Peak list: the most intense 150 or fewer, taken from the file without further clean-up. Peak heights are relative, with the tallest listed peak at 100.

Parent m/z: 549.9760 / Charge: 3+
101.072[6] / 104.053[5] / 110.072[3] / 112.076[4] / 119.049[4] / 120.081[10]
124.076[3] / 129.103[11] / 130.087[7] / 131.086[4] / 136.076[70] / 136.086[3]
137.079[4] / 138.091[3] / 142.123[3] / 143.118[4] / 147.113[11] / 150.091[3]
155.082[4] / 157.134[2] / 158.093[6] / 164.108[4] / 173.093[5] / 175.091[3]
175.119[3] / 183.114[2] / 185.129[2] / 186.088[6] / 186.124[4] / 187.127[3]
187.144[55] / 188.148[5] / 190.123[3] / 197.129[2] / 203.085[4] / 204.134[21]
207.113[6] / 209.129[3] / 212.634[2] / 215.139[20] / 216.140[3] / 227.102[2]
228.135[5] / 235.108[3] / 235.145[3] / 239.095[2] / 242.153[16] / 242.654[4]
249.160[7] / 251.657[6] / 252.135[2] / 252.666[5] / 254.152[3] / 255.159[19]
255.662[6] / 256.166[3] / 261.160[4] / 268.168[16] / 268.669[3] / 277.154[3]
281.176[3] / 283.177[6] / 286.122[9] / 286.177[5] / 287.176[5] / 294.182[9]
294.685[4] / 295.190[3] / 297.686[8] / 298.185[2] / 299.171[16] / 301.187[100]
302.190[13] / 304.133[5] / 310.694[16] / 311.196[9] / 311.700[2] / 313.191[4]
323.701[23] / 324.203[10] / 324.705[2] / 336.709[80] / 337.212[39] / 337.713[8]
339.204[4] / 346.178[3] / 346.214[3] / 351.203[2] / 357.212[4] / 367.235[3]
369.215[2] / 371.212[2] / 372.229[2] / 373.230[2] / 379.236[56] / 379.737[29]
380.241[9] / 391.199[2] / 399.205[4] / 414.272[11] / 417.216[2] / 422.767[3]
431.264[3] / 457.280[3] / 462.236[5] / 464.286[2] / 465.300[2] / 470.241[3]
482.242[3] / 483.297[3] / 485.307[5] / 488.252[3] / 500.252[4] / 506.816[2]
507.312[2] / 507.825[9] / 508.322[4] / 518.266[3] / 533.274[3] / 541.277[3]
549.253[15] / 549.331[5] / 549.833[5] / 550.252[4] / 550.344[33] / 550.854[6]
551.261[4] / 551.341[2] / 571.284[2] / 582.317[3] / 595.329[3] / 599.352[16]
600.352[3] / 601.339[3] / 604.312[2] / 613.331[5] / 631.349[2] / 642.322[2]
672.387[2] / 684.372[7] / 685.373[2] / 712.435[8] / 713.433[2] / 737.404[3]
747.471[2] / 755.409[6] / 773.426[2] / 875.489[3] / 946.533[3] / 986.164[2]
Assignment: TLMATLAAYLNALPGK, 99%
PTMs: none | Formula: C75H126N18O21S | Calculated monoisotopic mass: 1646.9066 Da | Mass error: -0.2 ppm | Share of listed intensity explained: 47% | Backbone bonds with an ion: 14 of 15 | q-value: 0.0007 | Measured neutral mass: 1646.906 Da | Order not fixed by the main ion series: T1-L2
Fragment annotation:
| m/z | ion |
|---|---|
| 147.113 | y1 |
| 204.134 | y2 |
| 301.187 | y3 |
| 414.272 | y4 |
| 485.307 | y5 |
| 599.352 | y6 |
| 712.435 | y7 |
| 946.533 | y9 |
| 215.139 | b2 |
| 346.178 | b3 |
| 417.216 | b4 |
| 518.266 | b5 |
| 631.349 | b6 |
| 773.426 | b8 |
| 129.103 | y1-H2O |
| 130.087 | y1-NH3 |
| 186.124 | y2-H2O |
| 283.177 | y3-H2O |
| 197.129 | b2-H2O |
| 399.205 | b4-H2O |
| 500.252 | b5-H2O |
| 613.331 | b6-H2O |
| 684.372 | b7-H2O |
| 755.409 | b8-H2O |
| 187.144 | a2 |
| 155.082 | int(PG) |
| 157.134 | int(LA-CO) |
| 158.093 | int(NA-CO) |
| 173.093 | int(AT) |
| 175.091 | int(MA-CO) |
| 185.129 | int(LA) |
| 186.088 | int(NA) |
| 203.085 | int(MA) |
| 207.113 | int(AY-CO) |
| 228.135 | int(LN) |
| 235.108 | int(AY) |
| 249.160 | int(YL-CO) |
| 256.166 | int(LAA) |
| 268.168 | int(LPG) |
| 277.154 | int(YL) |
| 286.122 | int(MAT-H2O) |
| 286.177 | int(ATL) |
| 299.171 | int(LNA) |
| 304.133 | int(MAT) |
| 339.204 | int(ALPG) |
| 357.212 | int(ATLA) |
| 391.199 | int(YLN) |
| 462.236 | int(AYLN) |
| 104.053 | Imm-M |
| 136.076 | Imm-Y |
| 137.079 | Imm-Y isotope |
| 188.148 | a2 isotope |
| 216.140 | b2 isotope |
| 302.190 | y3 isotope |
| 600.352 | y6 isotope |
| 685.373 | b7-H2O isotope |
| 713.433 | y7 isotope |

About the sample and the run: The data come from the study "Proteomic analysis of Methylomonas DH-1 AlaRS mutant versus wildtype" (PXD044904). Sampled organism(s): Methylomonas sp. Sample details: strain: DH-1; material: cells; medium: nitrate mineral salts medium with 20% methane. Protease: trypsin. MS instrument: Q Exactive Plus | fragmentation: HCD.